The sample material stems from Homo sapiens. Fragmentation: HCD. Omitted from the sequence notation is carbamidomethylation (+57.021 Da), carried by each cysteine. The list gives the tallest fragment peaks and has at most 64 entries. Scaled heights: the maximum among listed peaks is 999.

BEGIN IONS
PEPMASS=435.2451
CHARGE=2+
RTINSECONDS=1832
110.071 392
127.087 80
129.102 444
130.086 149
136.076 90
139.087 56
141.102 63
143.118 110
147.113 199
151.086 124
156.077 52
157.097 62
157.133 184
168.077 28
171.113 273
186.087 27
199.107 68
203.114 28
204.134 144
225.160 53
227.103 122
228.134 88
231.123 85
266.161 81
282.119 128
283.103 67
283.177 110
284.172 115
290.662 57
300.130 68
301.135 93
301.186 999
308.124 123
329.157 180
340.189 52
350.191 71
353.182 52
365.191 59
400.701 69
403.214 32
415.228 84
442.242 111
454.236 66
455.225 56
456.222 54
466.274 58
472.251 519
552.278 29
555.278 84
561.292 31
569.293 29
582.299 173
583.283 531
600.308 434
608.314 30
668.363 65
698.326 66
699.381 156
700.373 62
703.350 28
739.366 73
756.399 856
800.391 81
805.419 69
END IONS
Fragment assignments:
147.113 → y1 +K
204.134 → y2 +G
301.186 → y3 +P
415.228 → y4 +N
472.251 → y5 +G
600.308 → y6 +Q
699.381 → y7 +V
350.191 → y7 2+
756.399 → y8 +G
171.113 → b2 +IG
129.102 → y1-H2O
130.086 → y1-NH3
283.177 → y3-H2O
455.225 → y5-NH3
583.283 → y6-NH3
739.366 → y8-NH3
552.278 → b6-NH3
143.118 → a2
157.097 → int GV
186.087 → int QG
228.134 → int VQ
300.130 → int QGN
Best candidate: IGVQGNPGK
P(correct): 99%
Precursor error: -1.2 ppm; Explained intensity: 61%; Cleavages seen: 8 of 8; Source protein: Lysine--tRNA ligase (KARS1, Q15046); Residues: 182-190; Protein's organism: Homo sapiens; Precursor neutral mass: 868.476 Da